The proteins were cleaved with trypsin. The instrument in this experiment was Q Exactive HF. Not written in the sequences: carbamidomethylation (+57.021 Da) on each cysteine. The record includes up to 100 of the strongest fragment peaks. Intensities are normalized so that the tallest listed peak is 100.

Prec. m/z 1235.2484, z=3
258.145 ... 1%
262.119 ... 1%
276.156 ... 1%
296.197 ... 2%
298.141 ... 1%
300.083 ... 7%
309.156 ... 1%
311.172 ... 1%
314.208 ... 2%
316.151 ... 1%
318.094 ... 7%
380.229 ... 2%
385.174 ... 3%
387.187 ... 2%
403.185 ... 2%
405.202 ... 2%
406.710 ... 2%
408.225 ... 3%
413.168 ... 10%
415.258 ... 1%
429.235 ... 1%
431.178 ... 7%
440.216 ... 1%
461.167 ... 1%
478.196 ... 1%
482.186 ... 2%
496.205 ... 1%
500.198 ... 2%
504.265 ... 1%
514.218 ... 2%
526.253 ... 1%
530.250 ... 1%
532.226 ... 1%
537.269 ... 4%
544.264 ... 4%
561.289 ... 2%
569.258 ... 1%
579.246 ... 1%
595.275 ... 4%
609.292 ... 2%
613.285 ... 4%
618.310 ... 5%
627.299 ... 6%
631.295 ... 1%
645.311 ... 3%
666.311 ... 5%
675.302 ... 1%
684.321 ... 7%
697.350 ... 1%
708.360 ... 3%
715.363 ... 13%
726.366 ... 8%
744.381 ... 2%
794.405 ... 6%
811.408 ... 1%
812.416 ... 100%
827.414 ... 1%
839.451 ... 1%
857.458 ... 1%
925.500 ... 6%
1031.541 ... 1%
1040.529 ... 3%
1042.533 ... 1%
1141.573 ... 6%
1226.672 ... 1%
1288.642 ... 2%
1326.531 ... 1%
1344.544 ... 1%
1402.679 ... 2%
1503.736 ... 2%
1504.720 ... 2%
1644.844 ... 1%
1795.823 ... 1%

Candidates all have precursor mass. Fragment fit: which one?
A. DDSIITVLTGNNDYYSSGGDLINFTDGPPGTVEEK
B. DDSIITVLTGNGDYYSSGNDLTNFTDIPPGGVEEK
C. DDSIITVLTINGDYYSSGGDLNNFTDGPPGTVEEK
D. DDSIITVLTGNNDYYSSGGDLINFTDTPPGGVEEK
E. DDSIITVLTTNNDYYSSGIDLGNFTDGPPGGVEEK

Option: B; peptide: DDSIITVLTGNGDYYSSGNDLTNFTDIPPGGVEEK.

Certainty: near certain
Identified fragments:
812.42 → y8
715.36 → y7
413.17 → b4-H2O
726.37 → b7-H2O
431.18 → b4
300.08 → b3-H2O
318.09 → b3
794.41 → y8-H2O
627.30 → b6-H2O
1141.57 → y11
925.50 → y9
618.31 → y6
537.27 → int(PPGGVE)
544.26 → b5
408.23 → int(PPGGV)
1040.53 → y10
645.31 → b6
387.19 → y3-H2O
1402.68 → y13
744.38 → b7
1503.74 → y14
405.20 → y3
314.21 → int(SII)
1288.64 → y12
403.19 → a4
406.71 → y8²⁺
296.20 → int(SII-H2O)
561.29 → y5
440.22 → int(PGGVE)
276.16 → y2
298.14 → int(DSI-H2O)
526.25 → b5-H2O
429.24 → int(DSII)
839.45 → b8-H2O
504.27 → y4
857.46 → b8
258.15 → y2-H2O
697.35 → y7-H2O
316.15 → int(DSI)
262.12 → int(NF)
569.26 → int(PGGVEE)
415.26 → int(SIIT)
478.20 → int(NFTD)
311.17 → int(PGGV)
309.16 → int(PPGG)